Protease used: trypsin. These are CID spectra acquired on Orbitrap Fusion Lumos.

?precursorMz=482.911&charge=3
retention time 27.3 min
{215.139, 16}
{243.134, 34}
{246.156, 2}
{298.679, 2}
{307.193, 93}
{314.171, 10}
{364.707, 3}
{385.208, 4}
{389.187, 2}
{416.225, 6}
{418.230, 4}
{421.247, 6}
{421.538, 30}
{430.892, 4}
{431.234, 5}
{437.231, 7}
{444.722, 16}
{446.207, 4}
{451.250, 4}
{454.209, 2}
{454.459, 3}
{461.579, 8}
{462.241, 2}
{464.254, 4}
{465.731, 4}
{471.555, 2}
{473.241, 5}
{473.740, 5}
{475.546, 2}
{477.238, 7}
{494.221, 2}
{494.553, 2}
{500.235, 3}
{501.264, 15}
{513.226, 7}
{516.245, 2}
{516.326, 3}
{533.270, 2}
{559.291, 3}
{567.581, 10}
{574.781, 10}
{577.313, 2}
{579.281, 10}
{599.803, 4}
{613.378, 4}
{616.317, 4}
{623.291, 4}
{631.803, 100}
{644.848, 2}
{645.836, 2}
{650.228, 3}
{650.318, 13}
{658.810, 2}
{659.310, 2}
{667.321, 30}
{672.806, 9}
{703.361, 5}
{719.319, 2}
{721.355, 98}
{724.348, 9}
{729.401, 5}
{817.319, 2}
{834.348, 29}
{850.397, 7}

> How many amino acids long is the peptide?
Its length is 12 residues.

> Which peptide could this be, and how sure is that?
* LANM(ox)LC(cam)DPNVKR | near certain

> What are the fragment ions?
y5-NH3++ at 298.679, y5++ at 307.193, y6++ at 364.707, y10+++ at 421.538, y7++ at 444.722, b4+ at 446.207, precursor-CH4SO+++ at 461.579, precursor-NH3+++ at 477.238, y8++ at 501.264, y4+ at 516.326, b5+ at 559.291, y9++ at 574.781, y10-CH4SO++ at 599.803, y5+ at 613.378, y10-NH3++ at 623.291, y10++ at 631.803, y11-NH3++ at 658.810, y11-NH3++ iso1 at 659.310, y11++ at 667.321, b6+ at 719.319, b7-NH3+ at 817.319, b7+ at 834.348